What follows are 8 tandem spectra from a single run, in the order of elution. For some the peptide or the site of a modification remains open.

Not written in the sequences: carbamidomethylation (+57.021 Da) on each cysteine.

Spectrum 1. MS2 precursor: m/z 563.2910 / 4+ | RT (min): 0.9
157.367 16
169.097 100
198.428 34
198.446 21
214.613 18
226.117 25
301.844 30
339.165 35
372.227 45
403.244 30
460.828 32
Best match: no peptide assigned

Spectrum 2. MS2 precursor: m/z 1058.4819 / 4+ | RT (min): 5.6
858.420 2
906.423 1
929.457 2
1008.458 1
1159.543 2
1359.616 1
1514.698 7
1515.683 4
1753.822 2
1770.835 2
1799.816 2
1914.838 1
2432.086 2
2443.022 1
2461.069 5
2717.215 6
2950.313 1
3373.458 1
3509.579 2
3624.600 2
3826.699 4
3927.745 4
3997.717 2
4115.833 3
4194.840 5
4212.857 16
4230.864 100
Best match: none found

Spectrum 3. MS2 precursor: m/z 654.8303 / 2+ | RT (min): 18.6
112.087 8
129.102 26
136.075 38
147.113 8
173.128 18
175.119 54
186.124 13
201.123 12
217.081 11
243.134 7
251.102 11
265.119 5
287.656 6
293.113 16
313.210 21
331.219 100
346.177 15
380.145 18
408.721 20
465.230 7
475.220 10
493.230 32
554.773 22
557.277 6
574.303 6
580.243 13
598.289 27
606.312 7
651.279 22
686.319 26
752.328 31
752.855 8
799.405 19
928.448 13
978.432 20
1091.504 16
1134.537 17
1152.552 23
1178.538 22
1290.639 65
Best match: no peptide assigned

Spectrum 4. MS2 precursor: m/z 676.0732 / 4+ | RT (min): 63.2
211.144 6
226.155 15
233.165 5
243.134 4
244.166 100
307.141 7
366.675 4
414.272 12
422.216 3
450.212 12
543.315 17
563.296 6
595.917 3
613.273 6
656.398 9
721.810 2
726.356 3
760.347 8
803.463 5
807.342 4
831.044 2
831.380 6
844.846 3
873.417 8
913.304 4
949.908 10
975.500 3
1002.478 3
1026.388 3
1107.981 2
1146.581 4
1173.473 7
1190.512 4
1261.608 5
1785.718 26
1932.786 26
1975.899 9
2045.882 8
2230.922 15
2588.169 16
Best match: no reliable match

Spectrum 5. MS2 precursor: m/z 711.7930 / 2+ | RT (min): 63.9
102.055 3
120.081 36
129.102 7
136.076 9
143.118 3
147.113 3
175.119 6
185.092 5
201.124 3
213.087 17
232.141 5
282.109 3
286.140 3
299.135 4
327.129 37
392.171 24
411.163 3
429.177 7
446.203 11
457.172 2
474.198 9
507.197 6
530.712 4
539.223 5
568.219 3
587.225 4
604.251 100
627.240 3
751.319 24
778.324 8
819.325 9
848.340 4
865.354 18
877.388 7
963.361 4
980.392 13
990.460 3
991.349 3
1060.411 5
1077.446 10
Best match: not identified

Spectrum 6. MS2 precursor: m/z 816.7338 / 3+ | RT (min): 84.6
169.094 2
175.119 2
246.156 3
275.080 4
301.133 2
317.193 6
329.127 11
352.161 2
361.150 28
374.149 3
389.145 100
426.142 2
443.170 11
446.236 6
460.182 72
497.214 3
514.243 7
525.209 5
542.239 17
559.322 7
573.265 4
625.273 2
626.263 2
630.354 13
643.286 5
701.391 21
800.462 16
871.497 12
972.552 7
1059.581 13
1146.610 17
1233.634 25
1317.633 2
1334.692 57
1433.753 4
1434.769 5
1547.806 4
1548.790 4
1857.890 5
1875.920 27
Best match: none found

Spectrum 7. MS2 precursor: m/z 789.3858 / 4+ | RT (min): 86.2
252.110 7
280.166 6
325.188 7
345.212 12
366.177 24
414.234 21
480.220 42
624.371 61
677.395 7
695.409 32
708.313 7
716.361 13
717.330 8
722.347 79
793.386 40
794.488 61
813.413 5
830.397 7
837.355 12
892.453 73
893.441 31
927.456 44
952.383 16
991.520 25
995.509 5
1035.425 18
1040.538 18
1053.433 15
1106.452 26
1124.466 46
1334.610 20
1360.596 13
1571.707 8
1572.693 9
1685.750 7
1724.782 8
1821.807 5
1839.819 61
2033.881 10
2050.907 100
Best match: no confident match

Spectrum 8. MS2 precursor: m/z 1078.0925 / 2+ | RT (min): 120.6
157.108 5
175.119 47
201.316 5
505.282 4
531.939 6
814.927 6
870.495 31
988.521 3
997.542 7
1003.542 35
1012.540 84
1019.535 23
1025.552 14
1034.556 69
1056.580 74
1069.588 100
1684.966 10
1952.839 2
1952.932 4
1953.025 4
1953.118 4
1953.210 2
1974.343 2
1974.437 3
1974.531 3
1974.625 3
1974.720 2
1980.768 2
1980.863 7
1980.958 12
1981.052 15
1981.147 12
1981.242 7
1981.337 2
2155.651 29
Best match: no reliable match

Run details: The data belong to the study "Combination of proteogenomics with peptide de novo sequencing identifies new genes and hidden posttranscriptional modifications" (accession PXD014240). Species: Sordaria macrospora. Digested with trypsin.